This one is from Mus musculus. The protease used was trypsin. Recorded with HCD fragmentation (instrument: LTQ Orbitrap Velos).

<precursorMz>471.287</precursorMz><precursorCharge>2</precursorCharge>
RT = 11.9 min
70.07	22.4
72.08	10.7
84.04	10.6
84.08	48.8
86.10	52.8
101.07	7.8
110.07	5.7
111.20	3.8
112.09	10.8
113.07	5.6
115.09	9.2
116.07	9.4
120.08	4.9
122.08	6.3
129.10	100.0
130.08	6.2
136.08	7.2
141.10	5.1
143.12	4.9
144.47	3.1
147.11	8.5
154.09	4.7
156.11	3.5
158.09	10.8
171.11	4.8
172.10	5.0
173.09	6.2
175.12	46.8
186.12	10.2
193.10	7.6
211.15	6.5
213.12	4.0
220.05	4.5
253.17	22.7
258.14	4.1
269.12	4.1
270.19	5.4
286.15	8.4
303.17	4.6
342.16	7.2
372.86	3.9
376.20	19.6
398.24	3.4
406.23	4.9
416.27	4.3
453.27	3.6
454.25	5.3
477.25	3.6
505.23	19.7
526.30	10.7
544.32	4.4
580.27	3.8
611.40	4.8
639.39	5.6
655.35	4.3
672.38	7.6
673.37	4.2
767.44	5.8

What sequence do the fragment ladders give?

The neutral mass is 940.559 Da for the 2+ precursor at m/z 471.287.

Reading from the C-terminal end, the y series starts at water plus a proton (19.018):
y1 175.12: +156.10 = R
y2 303.17: +128.05 = Q
y3 416.27: +113.10 = L/I
y4 544.32: +128.05 = Q
y5 672.38: +128.06 = Q
Final y -> MH+: 269.19 = tentatively L/I + R, order unknown

In the b series, reading runs from the N-terminus and begins at a proton (1.007):
b2 270.19: +269.18 = tentatively L/I + R, order unknown
b4 526.30: +256.11 = maybe Q + Q
b5 639.39: +113.09 = L/I
b6 767.44: +128.05 = Q
Between the last b ion and the whole peptide (MH+ - H2O): 156.12 = R

Putting the steps together: [269.18]QQLQR. This is not a full sequence. Read L as L or I.

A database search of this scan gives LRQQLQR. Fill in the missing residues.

269.18 Da is LR, whose residues add up to 269.185.
Its calculated mass is 940.557 Da, and the precursor gives 940.559.

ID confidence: strong
Marked peaks: 84.04 -> imm(Q-NH3) | 86.10 -> imm(L/I) | 101.07 -> imm(Q) | 112.09 -> imm(R-NH3) | 158.09 -> y1-NH3 | 175.12 -> y1 | 253.17 -> b2-NH3 | 270.19 -> b2 | 286.15 -> y2-NH3 | 303.17 -> y2 | 406.23 -> y6-NH3++ | 416.27 -> y3 | 526.30 -> b4 | 544.32 -> y4 | 611.40 -> a5 | 639.39 -> b5 | 655.35 -> y5-NH3 | 672.38 -> y5 | 767.44 -> b6